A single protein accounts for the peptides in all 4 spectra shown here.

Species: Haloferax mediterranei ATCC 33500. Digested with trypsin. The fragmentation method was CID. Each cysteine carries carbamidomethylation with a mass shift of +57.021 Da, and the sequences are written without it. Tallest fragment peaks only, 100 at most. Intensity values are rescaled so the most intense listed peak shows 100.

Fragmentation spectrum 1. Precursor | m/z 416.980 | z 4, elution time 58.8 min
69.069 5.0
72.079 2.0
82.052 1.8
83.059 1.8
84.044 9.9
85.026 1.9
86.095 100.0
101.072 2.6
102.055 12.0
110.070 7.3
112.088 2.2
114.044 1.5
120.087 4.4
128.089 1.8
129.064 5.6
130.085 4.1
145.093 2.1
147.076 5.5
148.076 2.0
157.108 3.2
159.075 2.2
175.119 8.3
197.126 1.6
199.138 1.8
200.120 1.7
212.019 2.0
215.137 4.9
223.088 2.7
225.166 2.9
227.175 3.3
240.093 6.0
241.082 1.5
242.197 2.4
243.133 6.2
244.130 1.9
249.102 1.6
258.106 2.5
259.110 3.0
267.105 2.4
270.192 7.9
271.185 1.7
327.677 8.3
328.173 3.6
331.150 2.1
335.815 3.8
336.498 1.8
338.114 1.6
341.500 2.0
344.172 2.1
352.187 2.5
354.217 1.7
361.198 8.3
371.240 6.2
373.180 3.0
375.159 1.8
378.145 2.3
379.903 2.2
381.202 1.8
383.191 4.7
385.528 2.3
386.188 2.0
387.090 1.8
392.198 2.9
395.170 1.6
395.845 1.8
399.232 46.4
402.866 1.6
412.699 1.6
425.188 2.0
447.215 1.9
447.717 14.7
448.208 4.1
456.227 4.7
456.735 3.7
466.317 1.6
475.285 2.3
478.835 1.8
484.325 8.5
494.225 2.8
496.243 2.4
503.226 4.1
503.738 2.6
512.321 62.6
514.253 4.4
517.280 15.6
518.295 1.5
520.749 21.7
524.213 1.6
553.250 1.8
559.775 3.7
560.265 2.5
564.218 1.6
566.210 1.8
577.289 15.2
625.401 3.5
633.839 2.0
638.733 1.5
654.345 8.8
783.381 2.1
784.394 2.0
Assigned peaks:
* 72.08 = imm V
* 84.04 = imm E-H2O
* 86.10 = imm L/I
* 101.07 = imm Q
* 102.06 = imm E
* 110.07 = imm H
* 112.09 = imm R-NH3
* 157.11 = y1-H2O
* 175.12 = y1
* 200.12 = b3²⁺
* 215.14 = internal LE-CO
* 227.18 = internal IL
* 242.20 = a2
* 243.13 = internal LE
* 258.11 = internal EQ
* 270.19 = b2
* 327.68 = y5²⁺
* 344.17 = y2-NH3
* 361.20 = y2
* 371.24 = a3
* 383.19 = y6-H2O²⁺
* 392.20 = y6²⁺
* 395.17 = internal QEH
* 399.23 = b3
* 447.22 = y7-H2O²⁺
* 447.72 = y7-NH3²⁺
* 456.23 = y7²⁺
* 484.33 = a4
* 512.32 = b4
* 517.28 = y4
* 520.75 = y8²⁺
* 524.21 = internal EQEH
* 577.29 = y9²⁺
* 625.40 = b5
* 633.84 = y10²⁺
* 654.35 = y5
* 783.38 = y6
Interpretation: RLEILEQEHGVWR
Probability correct: 0.99
Could also be: -

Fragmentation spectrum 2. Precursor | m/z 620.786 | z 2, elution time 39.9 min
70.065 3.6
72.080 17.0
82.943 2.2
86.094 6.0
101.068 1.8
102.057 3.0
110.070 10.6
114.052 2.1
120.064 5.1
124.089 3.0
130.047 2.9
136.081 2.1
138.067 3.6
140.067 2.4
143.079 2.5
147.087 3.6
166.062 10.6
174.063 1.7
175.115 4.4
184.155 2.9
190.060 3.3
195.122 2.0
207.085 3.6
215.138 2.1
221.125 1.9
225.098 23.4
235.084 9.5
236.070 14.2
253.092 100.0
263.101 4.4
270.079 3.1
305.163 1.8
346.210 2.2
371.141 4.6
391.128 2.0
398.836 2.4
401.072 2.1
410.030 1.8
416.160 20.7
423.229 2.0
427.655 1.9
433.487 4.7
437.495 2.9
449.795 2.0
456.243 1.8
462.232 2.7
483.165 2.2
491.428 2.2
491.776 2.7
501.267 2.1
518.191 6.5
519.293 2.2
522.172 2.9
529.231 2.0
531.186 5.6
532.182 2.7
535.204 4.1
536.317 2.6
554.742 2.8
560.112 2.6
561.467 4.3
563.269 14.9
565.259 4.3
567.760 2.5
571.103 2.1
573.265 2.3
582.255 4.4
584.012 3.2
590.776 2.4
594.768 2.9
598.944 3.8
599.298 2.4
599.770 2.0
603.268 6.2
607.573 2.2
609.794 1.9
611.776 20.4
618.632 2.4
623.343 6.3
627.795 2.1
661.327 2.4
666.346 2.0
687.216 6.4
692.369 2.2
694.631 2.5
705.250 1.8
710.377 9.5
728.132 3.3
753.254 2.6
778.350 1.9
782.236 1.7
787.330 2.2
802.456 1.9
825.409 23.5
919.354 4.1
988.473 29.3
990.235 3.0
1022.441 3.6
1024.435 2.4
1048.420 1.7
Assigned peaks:
* 86.09 = imm L/I
* 110.07 = imm H
* 215.14 = internal LT
* 225.10 = a2
* 235.08 = b2-H2O
* 253.09 = b2
* 305.16 = y2-NH3
* 416.16 = b3
* 423.23 = y3
* 519.29 = y4-NH3
* 531.19 = b4
* 536.32 = y4
* 563.27 = y9²⁺
* 611.78 = precursor-H2O²⁺
* 623.34 = y5
* 692.37 = y6-H2O
* 705.25 = b6
* 710.38 = y6
* 825.41 = y7
* 988.47 = y8
* 1048.42 = b9-H2O
Interpretation: DHYDSSLTFR
Probability correct: 0.99
Could also be: -

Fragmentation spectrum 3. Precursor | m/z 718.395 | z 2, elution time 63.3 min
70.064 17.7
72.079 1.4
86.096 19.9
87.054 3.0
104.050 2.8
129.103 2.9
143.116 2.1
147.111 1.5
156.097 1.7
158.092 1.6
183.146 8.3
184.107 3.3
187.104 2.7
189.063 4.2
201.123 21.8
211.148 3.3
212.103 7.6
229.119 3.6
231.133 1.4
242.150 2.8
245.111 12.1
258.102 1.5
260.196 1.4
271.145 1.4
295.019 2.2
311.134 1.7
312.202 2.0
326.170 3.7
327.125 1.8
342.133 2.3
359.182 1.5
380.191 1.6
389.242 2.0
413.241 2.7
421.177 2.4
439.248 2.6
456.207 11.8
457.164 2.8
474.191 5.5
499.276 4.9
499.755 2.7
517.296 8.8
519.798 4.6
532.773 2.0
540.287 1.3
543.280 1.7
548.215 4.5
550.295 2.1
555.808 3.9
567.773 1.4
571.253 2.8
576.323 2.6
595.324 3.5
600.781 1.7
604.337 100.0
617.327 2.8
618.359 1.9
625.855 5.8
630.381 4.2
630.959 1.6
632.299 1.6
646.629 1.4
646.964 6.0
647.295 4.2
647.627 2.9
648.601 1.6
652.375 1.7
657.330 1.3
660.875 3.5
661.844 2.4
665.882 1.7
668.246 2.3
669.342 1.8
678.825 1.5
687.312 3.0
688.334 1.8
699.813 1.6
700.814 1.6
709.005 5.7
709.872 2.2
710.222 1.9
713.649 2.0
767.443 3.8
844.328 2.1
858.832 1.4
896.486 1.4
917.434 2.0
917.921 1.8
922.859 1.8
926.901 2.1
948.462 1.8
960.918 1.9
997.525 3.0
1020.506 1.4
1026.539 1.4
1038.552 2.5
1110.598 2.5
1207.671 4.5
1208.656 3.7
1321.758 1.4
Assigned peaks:
* 70.06 = imm P
* 86.10 = imm L/I
* 129.10 = y1-H2O
* 147.11 = y1
* 201.12 = a2
* 229.12 = b2
* 242.15 = internal IQ
* 260.20 = y2
* 326.17 = b3
* 380.19 = internal EHI
* 389.24 = y3
* 439.25 = b4
* 499.28 = y8²⁺
* 517.30 = y4
* 555.81 = y9²⁺
* 595.32 = y10-H2O²⁺
* 604.34 = y10²⁺
* 630.38 = y5
* 652.38 = y11-NH3²⁺
* 660.88 = y11²⁺
* 669.34 = b6
* 709.87 = precursor-NH3²⁺
* 767.44 = y6
* 896.49 = y7
* 997.53 = y8
* 1110.60 = y9
* 1207.67 = y10
Interpretation: DIPLTEHIQELK
Probability correct: 0.99
Could also be: -

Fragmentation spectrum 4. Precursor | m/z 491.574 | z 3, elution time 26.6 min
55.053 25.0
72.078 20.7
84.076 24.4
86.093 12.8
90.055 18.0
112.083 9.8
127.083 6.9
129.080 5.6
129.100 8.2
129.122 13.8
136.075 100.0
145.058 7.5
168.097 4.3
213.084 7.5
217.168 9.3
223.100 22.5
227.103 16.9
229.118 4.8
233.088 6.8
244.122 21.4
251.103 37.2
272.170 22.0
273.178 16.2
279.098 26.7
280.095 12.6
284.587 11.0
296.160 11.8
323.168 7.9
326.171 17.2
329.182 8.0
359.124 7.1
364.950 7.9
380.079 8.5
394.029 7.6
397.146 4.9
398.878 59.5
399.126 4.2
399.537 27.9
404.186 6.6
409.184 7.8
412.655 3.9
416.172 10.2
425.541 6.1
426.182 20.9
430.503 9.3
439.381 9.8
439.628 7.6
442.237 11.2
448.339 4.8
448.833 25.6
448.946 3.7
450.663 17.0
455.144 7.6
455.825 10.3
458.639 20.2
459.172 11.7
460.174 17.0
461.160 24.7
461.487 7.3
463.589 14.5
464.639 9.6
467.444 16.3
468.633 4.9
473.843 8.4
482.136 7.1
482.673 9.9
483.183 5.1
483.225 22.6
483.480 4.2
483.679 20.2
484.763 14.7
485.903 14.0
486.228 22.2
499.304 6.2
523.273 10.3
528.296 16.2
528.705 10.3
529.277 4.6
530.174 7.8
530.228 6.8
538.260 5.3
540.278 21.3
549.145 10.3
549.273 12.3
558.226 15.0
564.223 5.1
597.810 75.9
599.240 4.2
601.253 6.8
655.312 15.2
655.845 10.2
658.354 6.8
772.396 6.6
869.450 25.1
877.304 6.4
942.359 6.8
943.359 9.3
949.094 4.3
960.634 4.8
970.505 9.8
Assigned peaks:
* 72.08 = imm V
* 136.08 = imm Y
* 251.10 = a2
* 272.17 = y2
* 279.10 = b2
* 326.17 = internal PEV
* 329.18 = y5²⁺
* 398.88 = y10³⁺
* 484.76 = y8²⁺
* 485.90 = precursor-NH3³⁺
* 529.28 = y4
* 540.28 = y9-H2O²⁺
* 549.27 = y9²⁺
* 597.81 = y10²⁺
* 655.31 = y11²⁺
* 772.40 = y6
* 869.45 = y7
Interpretation: YDPEVPDKQEPR
Probability correct: 0.99
Could also be: -

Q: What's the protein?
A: Succinate dehydrogenase (sdhB, I3R8D6).

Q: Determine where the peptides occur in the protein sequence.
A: YDPEVPDKQEPR (62-73), DHYDSSLTFR (96-105), RLEILEQEHGVWR (245-257), DIPLTEHIQELK (271-282).

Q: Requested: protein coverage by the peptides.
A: The coverage comes to 47 of 293 residues, or 16%.